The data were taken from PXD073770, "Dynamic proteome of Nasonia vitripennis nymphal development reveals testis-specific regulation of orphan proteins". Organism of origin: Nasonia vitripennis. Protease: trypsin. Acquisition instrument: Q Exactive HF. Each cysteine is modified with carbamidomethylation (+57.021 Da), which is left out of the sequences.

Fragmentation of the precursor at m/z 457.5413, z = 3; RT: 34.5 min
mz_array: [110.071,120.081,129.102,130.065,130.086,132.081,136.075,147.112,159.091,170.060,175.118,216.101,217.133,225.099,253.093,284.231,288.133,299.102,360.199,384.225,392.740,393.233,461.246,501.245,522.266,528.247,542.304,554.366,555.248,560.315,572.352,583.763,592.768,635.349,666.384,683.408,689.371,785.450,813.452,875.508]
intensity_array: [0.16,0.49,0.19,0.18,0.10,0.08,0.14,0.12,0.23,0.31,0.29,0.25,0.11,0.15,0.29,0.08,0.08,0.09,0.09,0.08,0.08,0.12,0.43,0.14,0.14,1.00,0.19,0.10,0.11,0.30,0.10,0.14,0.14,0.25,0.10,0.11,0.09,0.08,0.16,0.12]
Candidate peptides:
#1 WEPGREDYYR - 0.90
Modified residues: none; Bonds covered: 4 of 9; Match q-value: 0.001; Protein's organism: Nasonia vitripennis; Measured neutral mass: 1369.602 Da
Ion assignments:
imm(Y): 136.075
imm(W): 159.091
y1: 175.118
a2: 288.133
y3: 501.245
y8++: 528.247
y9-H2O++: 583.763
y9++: 592.768